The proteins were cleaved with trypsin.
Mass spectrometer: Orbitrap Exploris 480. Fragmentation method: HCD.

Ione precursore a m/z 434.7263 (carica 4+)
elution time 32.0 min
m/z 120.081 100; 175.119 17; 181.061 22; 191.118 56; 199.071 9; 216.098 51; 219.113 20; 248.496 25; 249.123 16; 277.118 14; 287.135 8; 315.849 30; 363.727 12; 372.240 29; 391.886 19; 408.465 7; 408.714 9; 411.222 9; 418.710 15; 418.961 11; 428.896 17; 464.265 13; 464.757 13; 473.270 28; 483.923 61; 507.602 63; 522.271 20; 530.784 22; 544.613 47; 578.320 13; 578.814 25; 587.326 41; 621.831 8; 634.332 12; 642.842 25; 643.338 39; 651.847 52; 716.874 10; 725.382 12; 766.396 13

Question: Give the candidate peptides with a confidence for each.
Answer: {"SQAFELDSDARRGKR": "near certain, 99%"}

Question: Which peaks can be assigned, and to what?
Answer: 120.081 [immonium F], 175.119 [y1+], 191.118 [int. AF-CO], 199.071 [b2-NH3+], 216.098 [b2+], 219.113 [int. AF], 248.496 [y6+++], 249.123 [int. FE-CO], 277.118 [int. FE], 287.135 [b3+], 315.849 [y8+++], 363.727 [y6-NH3++], 372.240 [y6++], 391.886 [y10+++], 464.265 [y8-H2O++], 464.757 [y8-NH3++], 473.270 [y8++], 483.923 [y12+++], 507.602 [y13+++], 522.271 [y9-NH3++], 530.784 [y9++], 578.320 [y10-H2O++], 578.814 [y10-NH3++], 587.326 [y10++], 642.842 [y11-H2O++], 643.338 [y11-NH3++], 651.847 [y11++], 716.874 [y12-NH3++], 725.382 [y12++]